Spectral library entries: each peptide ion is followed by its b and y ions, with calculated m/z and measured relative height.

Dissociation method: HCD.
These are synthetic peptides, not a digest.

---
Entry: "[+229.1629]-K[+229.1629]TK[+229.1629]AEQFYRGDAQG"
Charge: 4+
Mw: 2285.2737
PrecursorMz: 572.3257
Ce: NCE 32
peakList:
- [204.0979, 80, "y2+"]
- [275.1350, 20, "y3+"]
- [294.2177, 130, "b1++"]
- [344.7415, 40, "b2++"]
- [349.2494, 160, "b3+++"]
- [372.9284, 150, "b4+++"]
- [415.9427, 480, "b5+++"]
- [458.6288, 350, "b6+++"]
- [507.6516, 290, "b7+++"]
- [562.0061, 240, "b8+++"]
- [623.4103, 100, "b5++"]
- [671.3893, 999, "b11+++"]
- [687.4396, 60, "b6++"]
- [695.0683, 490, "b12+++"]
- [737.7545, 120, "b13+++"]
- [760.9738, 60, "b7++"]
- [766.3478, 60, "y7+"]
- [850.4337, 60, "y13++"]
- [913.4163, 80, "y8+"]
- [1041.4749, 70, "y9+"]
- [1241.5546, 30, "y11+"]

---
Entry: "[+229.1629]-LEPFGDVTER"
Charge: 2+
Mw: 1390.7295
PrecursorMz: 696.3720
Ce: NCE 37
peakList:
- [175.1190, 769, "y1+"]
- [304.1616, 80, "y2+"]
- [343.2543, 589, "b1+"]
- [405.2092, 90, "y3+"]
- [460.7273, 10, "y8++"]
- [472.2969, 999, "b2+"]
- [504.2776, 989, "y4+"]
- [569.3496, 100, "b3+"]
- [619.3046, 40, "y5+"]
- [676.3260, 90, "y6+"]
- [716.4180, 100, "b4+"]
- [773.4395, 80, "b5+"]
- [823.3945, 60, "y7+"]
- [888.4664, 729, "b6+"]
- [920.4472, 759, "y8+"]
- [987.5349, 90, "b7+"]
- [1049.4899, 170, "y9+"]
- [1088.5825, 40, "b8+"]
- [1217.6251, 90, "b9+"]

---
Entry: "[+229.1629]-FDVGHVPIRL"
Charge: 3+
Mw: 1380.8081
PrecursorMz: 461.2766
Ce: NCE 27
peakList:
- [249.6736, 40, "y4++"]
- [299.2078, 10, "y5++"]
- [367.7372, 70, "y6++"]
- [393.2108, 999, "b5++"]
- [396.2480, 30, "y7++"]
- [401.2871, 10, "y3+"]
- [442.7450, 230, "b6++"]
- [445.7822, 140, "y8++"]
- [491.2714, 10, "b7++"]
- [492.2656, 190, "b2+"]
- [498.3398, 969, "y4+"]
- [591.3340, 20, "b3+"]
- [597.4083, 150, "y5+"]
- [648.3555, 250, "b4+"]
- [785.4144, 60, "b5+"]

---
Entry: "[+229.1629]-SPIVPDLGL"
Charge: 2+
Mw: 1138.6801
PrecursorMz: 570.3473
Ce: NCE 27
peakList:
- [132.1019, 40, "y1+"]
- [189.1234, 100, "y2+"]
- [302.2074, 60, "y3+"]
- [317.2022, 30, "b1+"]
- [514.2871, 400, "y5+"]
- [527.3391, 110, "b3+"]
- [613.3555, 20, "y6+"]
- [626.4075, 999, "b4+"]
- [838.4872, 350, "b6+"]
- [951.5712, 110, "b7+"]
- [1008.5927, 50, "b8+"]

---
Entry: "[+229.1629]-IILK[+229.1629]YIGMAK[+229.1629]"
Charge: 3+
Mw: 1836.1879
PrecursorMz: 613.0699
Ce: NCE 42
peakList:
- [343.2543, 689, "b1+"]
- [376.2757, 999, "y1+"]
- [447.3128, 430, "y2+"]
- [456.3383, 460, "b2+"]
- [463.8438, 320, "b4++"]
- [545.3754, 330, "b5++"]
- [569.4224, 210, "b3+"]
- [578.3533, 190, "y3+"]
- [601.9175, 100, "b6++"]
- [630.4282, 190, "b7++"]
- [634.8937, 110, "y7++"]
- [635.3748, 589, "y4+"]
- [691.4357, 150, "y8++"]
- [731.4670, 100, "b9++"]
- [747.9777, 220, "y9++"]
- [748.4589, 430, "y5+"]
- [911.5222, 280, "y6+"]

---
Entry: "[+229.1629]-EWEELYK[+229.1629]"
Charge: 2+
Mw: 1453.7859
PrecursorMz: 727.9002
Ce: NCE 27
peakList:
- [359.2128, 999, "b1+"]
- [376.2757, 729, "y1+"]
- [539.3391, 569, "y2+"]
- [545.2921, 380, "b2+"]
- [652.4232, 440, "y3+"]
- [674.3347, 579, "b3+"]
- [781.4657, 509, "y4+"]
- [803.3773, 509, "b4+"]
- [910.5083, 400, "y5+"]
- [916.4614, 430, "b5+"]
- [1079.5247, 270, "b6+"]
- [1096.5876, 519, "y6+"]

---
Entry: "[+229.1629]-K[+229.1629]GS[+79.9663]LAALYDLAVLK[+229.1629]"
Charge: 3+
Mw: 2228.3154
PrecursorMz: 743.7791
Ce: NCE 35
peakList:
- [294.2177, 20, "b1++"]
- [322.7284, 40, "b2++"]
- [376.2757, 709, "y1+"]
- [406.2276, 110, "b3++"]
- [462.7696, 40, "b4++"]
- [489.3598, 999, "y2+"]
- [498.2882, 509, "b5++"]
- [533.8068, 679, "b6++"]
- [587.4281, 50, "b1+"]
- [588.4282, 709, "y3+"]
- [590.3488, 509, "b7++"]
- [644.4496, 20, "b2+"]
- [659.4653, 749, "y4+"]
- [671.8804, 210, "b8++"]
- [729.3939, 699, "b9++"]
- [772.5494, 190, "y5+"]
- [785.9360, 250, "b10++"]
- [821.4545, 240, "b11++"]
- [821.9545, 250, "y13++"]
- [870.9887, 80, "b12++"]
- [887.5764, 360, "y6+"]
- [927.5308, 30, "b13++"]
- [995.5691, 20, "b5+"]
- [1050.6396, 260, "y7+"]
- [1163.7238, 100, "y8+"]
- [1234.7609, 70, "y9+"]
- [1305.7980, 20, "y10+"]
- [1418.8820, 20, "y11+"]

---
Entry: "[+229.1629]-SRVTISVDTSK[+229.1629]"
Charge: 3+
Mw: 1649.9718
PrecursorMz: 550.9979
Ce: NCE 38
peakList:
- [237.1553, 90, "b2++"]
- [317.2022, 40, "b1+"]
- [337.2133, 90, "b4++"]
- [376.2757, 410, "y1+"]
- [393.7554, 40, "b5++"]
- [437.2714, 220, "b6++"]
- [463.3078, 330, "y2+"]
- [473.3033, 110, "b2+"]
- [486.8056, 80, "b7++"]
- [544.3191, 999, "b8++"]
- [564.3555, 649, "y3+"]
- [594.8429, 60, "b9++"]
- [638.3589, 130, "b10++"]
- [673.4194, 70, "b4+"]
- [679.3824, 440, "y4+"]
- [778.4508, 130, "y5+"]
- [865.4828, 140, "y6+"]
- [873.5355, 80, "b6+"]
- [1087.6309, 80, "b8+"]
- [1275.7106, 40, "b10+"]

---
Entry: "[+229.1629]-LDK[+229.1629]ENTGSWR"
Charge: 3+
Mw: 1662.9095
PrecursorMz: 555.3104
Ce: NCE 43
peakList:
- [175.1190, 999, "y1+"]
- [343.2543, 250, "b1+"]
- [361.1983, 140, "y2+"]
- [408.2732, 130, "b3++"]
- [448.2303, 80, "y3+"]
- [458.2812, 769, "b2+"]
- [472.7945, 170, "b4++"]
- [505.2518, 180, "y4+"]
- [529.8160, 180, "b5++"]
- [580.3398, 50, "b6++"]
- [603.8251, 40, "y8++"]
- [606.2994, 150, "y5+"]
- [720.3423, 220, "y6+"]
- [849.3849, 70, "y7+"]

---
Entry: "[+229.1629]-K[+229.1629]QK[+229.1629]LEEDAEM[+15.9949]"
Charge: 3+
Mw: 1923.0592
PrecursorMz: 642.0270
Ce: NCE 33
peakList:
- [166.0532, 999, "y1+"]
- [294.2177, 83, "b1++"]
- [295.0958, 83, "y2+"]
- [358.2470, 104, "b2++"]
- [366.1329, 42, "y3+"]
- [481.1599, 42, "y4+"]
- [536.8759, 125, "b3++"]
- [657.9393, 250, "b5++"]
- [722.4606, 125, "b6++"]
- [779.9740, 978, "b7++"]
- [815.4926, 416, "b8++"]
- [880.0139, 562, "b9++"]